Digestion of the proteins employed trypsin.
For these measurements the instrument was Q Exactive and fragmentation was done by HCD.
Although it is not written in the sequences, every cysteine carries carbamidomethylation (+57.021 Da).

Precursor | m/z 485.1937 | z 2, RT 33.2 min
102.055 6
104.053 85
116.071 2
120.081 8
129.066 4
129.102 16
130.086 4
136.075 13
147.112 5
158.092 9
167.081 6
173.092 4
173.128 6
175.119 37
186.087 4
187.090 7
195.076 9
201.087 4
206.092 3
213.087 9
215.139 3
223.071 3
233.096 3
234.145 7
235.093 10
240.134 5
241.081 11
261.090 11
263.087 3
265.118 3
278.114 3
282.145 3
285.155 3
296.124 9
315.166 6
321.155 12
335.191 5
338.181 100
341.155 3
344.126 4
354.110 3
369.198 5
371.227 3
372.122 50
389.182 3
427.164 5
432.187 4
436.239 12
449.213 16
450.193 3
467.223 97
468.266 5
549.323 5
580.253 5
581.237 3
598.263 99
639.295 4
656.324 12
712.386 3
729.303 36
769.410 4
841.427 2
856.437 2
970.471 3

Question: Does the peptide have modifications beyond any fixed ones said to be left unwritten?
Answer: Yep: cyclisation to pyroglutamate on the N-terminus.

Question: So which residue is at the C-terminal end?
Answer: Arginine [R].

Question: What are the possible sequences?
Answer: (-17.03)-QEMMEYR, probability 0.99

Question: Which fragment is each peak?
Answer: y1 at 175.119 | y2 at 338.181 | y3 at 467.223 | y4 at 598.263 | y5 at 729.303 | b2 at 241.081 | b3 at 372.122 | y1-NH3 at 158.092 | y2-NH3 at 321.155 | y3-H2O at 449.213 | y3-NH3 at 450.193 | y4-H2O at 580.253 | y4-NH3 at 581.237 | b2-H2O at 223.071 | b3-H2O at 354.110 | a2 at 213.087 | a3 at 344.126 | EM-CO internal at 233.096 | MM-CO internal at 235.093 | EM internal at 261.090 | MM internal at 263.087 | immonium E at 102.055 | immonium M at 104.053 | immonium Y at 136.075
Likely interfering peptide: IEKLEEYITTSK (3+), giving y1 at 147.112 | y2 at 234.145 | y3 at 335.191 | b3 at 371.227 | y4 at 436.239 | y5 at 549.323 | y6 at 712.386 | y7 at 841.427 | y8 at 970.471